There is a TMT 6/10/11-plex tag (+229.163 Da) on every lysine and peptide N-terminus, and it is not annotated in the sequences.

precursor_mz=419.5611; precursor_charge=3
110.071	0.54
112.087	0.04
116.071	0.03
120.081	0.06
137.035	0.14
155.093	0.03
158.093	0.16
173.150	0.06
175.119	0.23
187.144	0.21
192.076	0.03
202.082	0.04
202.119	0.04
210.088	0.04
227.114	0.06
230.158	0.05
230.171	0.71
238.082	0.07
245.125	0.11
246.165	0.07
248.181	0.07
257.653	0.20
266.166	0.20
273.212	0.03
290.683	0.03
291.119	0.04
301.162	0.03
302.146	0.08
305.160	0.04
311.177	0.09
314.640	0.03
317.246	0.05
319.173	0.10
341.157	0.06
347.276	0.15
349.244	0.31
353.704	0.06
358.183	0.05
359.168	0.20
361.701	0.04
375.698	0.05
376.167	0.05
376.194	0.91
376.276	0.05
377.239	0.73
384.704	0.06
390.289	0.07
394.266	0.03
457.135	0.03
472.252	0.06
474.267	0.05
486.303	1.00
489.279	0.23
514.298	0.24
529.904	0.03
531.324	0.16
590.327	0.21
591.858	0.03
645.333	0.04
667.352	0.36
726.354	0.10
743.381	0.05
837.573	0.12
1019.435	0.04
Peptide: FHH(ox)TIGGSR
How sure: very likely
Competing matches: none found
Chemical formula: C52[13C]4H86N17[15N]O15; Theoretical neutral mass: 1255.6625 Da; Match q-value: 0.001; From protein: Large ribosomal subunit protein eL15 (RPL15, E2QXF3); Position in protein: 180-188; Neutral mass: 1255.661 Da; Stretches of unproven order: G7-S8
What each peak is:
ion	m/z
y1	175.119
y3	319.173
y4	376.194
y5	489.279
y6	590.327
y7	743.381
b1	377.239
b2	514.298
b2^2	257.653
b3	667.352
b4^2	384.704
y1-NH3	158.093
y2-NH3	245.125
y3-H2O	301.162
y3-NH3	302.146
y4-H2O	358.183
y4-NH3	359.168
y5-NH3	472.252
y7-NH3	726.354
b4-H2O^2	375.698
a1	349.244
a2	486.303
internal-GGS	202.082
internal-HH(ox)	291.119
Imm-H	110.071
Imm-R-NH3	112.087
Imm-F	120.081
intact tag	230.171

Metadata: Organism: Canis lupus familiaris. Experimental condition: strain: MDCK-II. Digest: trypsin. Source instrument: Orbitrap Fusion Lumos.